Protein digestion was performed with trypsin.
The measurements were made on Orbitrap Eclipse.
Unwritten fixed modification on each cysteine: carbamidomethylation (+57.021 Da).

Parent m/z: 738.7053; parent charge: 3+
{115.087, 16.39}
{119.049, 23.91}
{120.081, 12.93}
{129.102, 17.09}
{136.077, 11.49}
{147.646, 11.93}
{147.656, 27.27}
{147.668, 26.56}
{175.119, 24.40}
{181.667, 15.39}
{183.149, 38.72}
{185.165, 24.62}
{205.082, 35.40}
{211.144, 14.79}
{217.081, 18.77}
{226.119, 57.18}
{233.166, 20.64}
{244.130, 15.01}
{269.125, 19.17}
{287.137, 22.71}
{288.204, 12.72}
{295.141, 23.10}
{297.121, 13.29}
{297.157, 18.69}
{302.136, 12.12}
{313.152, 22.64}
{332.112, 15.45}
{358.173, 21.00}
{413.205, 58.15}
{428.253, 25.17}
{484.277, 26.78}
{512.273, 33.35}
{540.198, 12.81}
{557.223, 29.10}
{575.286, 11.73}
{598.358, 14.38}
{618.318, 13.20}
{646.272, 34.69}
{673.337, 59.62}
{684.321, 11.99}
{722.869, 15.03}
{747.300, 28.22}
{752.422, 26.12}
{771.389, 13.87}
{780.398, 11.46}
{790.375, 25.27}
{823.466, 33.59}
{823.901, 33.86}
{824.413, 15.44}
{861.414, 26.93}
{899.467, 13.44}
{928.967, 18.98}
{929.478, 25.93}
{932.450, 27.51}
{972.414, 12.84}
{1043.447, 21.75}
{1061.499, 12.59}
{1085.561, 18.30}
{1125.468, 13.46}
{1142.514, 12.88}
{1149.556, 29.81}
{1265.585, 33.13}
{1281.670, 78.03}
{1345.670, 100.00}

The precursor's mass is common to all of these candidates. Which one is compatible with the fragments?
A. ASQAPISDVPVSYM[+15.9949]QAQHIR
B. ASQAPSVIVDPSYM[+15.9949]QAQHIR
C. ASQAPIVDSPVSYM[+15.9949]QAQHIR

Answer A: ASQAPISDVPVSYM[+15.9949]QAQHIR. b and y ions with a match: 14 for A, 9 for B and 12 for C.

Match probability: 99%
What each peak is:
136.08	imm. Y
175.12	y1
269.13	b3-H2O
287.14	b3
288.20	y2
297.16	int QAP
302.14	int SDV
358.17	b4
413.21	int PISD
512.27	int PISDV
575.29	y9++
673.34	y11++
722.87	y12++
752.42	y6
771.39	y13-H2O++
780.40	y13++
823.90	y14++
899.47	y7
928.97	y16++
1149.56	y9
1281.67	y11-CH4SO
1345.67	y11